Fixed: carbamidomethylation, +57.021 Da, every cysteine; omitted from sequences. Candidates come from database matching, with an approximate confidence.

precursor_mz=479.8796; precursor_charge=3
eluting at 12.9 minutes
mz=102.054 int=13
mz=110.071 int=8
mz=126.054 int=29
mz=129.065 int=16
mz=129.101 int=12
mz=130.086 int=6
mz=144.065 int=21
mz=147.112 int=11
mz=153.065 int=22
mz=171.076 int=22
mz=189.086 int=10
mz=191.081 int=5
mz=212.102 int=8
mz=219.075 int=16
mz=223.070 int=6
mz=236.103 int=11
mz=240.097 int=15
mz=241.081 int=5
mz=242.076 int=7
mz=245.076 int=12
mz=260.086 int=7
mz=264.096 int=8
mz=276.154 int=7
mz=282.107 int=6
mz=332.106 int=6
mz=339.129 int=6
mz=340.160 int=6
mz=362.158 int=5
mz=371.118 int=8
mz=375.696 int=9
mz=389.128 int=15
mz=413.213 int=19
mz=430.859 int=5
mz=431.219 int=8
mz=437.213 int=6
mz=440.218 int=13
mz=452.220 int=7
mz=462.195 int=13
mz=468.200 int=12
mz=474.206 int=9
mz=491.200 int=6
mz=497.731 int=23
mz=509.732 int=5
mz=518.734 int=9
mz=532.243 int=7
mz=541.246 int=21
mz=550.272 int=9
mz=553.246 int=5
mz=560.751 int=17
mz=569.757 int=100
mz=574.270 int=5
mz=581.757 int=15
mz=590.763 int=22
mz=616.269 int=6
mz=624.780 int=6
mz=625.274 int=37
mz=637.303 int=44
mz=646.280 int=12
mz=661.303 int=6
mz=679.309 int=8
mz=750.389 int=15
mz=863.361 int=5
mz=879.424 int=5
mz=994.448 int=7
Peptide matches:
1. [+42.0106]-EQGSDEISHHEK: 99%
PTMs: acetylation on the N-terminus
Formula: C58H88N18O25
Calculated monoisotopic mass: 1436.6168 Da
Mass error: +0.1 ppm
Explained intensity: 59%
Bonds covered: 10 of 11
Protein: Caldesmon (CALD1, Q05682)
Protein's organism: Homo sapiens
Annotation:
mz=102.054 int=13 <Imm-E>
mz=110.071 int=8 <Imm-H>
mz=126.054 int=29 <?>
mz=129.065 int=16 <?>
mz=129.101 int=12 <y1-H2O>
mz=130.086 int=6 <y1-NH3>
mz=144.065 int=21 <a1>
mz=147.112 int=11 <y1>
mz=153.065 int=22 <?>
mz=171.076 int=22 <?>
mz=189.086 int=10 <?>
mz=191.081 int=5 <?>
mz=212.102 int=8 <?>
mz=219.075 int=16 <?>
mz=223.070 int=6 <?>
mz=236.103 int=11 <?>
mz=240.097 int=15 <?>
mz=241.081 int=5 <?>
mz=242.076 int=7 <int GSD-H2O>
mz=245.076 int=12 <int DE>
mz=260.086 int=7 <int GSD>
mz=264.096 int=8 <?>
mz=276.154 int=7 <y2>
mz=282.107 int=6 <b2-H2O>
mz=332.106 int=6 <int SDE>
mz=339.129 int=6 <b3-H2O>
mz=340.160 int=6 <?>
mz=362.158 int=5 <int SHH>
mz=371.118 int=8 <?>
mz=375.696 int=9 <y6(2+)>
mz=389.128 int=15 <int GSDE>
mz=413.213 int=19 <y3>
mz=430.859 int=5 <?>
mz=431.219 int=8 <?>
mz=437.213 int=6 <?>
mz=440.218 int=13 <y7(2+)>
mz=452.220 int=7 <?>
mz=462.195 int=13 <?>
mz=468.200 int=12 <?>
mz=474.206 int=9 <prec-NH3(3+)>
mz=491.200 int=6 <int SHHE>
mz=497.731 int=23 <y8(2+)>
mz=509.732 int=5 <?>
mz=518.734 int=9 <?>
mz=532.243 int=7 <y9-H2O(2+)>
mz=541.246 int=21 <y9(2+)>
mz=550.272 int=9 <y4>
mz=553.246 int=5 <?>
mz=560.751 int=17 <y10-H2O(2+)>
mz=569.757 int=100 <y10(2+)>
mz=574.270 int=5 <?>
mz=581.757 int=15 <?>
mz=590.763 int=22 <?>
mz=616.269 int=6 <?>
mz=624.780 int=6 <y11-H2O(2+)>
mz=625.274 int=37 <y11-NH3(2+)>
mz=637.303 int=44 <y5>
mz=646.280 int=12 <?>
mz=661.303 int=6 <?>
mz=679.309 int=8 <?>
mz=750.389 int=15 <y6>
mz=863.361 int=5 <?>
mz=879.424 int=5 <y7>
mz=994.448 int=7 <y8>

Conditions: Species of origin: Homo sapiens. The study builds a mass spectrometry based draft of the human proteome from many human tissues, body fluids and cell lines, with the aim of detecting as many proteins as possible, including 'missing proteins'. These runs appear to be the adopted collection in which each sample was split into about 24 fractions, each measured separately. Proteins were digested with trypsin. The fragmentation method was HCD.